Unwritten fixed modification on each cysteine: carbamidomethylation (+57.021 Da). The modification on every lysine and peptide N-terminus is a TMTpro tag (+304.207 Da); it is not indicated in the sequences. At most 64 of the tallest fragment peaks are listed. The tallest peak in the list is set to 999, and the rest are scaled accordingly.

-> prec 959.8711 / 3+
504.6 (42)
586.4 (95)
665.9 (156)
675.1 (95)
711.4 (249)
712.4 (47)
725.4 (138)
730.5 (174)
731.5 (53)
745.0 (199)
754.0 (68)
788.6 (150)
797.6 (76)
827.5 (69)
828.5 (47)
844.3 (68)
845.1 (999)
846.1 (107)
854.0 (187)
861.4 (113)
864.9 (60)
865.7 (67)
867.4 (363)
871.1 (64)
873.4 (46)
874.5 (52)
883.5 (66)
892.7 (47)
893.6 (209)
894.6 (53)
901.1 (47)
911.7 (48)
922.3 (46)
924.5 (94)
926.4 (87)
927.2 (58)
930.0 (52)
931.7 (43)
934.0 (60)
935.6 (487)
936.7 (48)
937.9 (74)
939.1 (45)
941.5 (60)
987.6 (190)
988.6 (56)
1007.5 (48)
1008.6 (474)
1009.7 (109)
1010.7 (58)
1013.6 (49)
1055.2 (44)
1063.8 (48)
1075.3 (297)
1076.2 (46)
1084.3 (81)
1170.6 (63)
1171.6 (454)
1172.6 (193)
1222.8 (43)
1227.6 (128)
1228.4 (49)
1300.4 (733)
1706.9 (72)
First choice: VPIMELPTYTGSIYPTVKPY
Certainty: 90%
Modifications: only the fixed ones
Monoisotopic mass: 2876.5895 Da
Explained intensity: 68%
Bond coverage: 11 of 19
From protein: A-type potassium channel modulatory protein DPP6 (DPP6, P42658)
Residues: 323-342
Organism: Homo sapiens
Order taken from the database: V1-E5, P7-Y9, T16-V17, P19-Y20
Fragment assignments: a3 or y7++ (586.4); b9++ (675.1); y3 (711.4); y3 13C (712.4); b10++ (725.4); b11-H2O++ (745.0); b11++ (754.0); b12-H2O++ (788.6); b12++ (797.6); b13-H2O++ (845.1); b13++ (854.0); b5 (874.5); y5-H2O (893.6); y5 (911.7); b14-H2O++ (926.4); b14++ (935.6); b6 (987.6); b6 13C (988.6); y6 (1008.6); y6 13C (1009.7); b17-H2O++ (1075.3); b17++ (1084.3); y7 (1171.6); y7 13C (1172.6); b18++ (1300.4); b13 (1706.9)

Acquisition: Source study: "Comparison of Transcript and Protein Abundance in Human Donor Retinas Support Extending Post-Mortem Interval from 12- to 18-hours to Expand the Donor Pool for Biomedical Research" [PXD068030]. The sample was taken from Homo sapiens. Sample conditions: material: retina (macular punch inferior to fovea); mixed in multiplex: post-mortem interval 12 h and 18 h, 7 donors; fraction: high pH fraction 34% acetonitrile. Protease: trypsin. Run on Orbitrap Eclipse, fragmented with CID. Fragment m/z values are accurate only to about 0.5.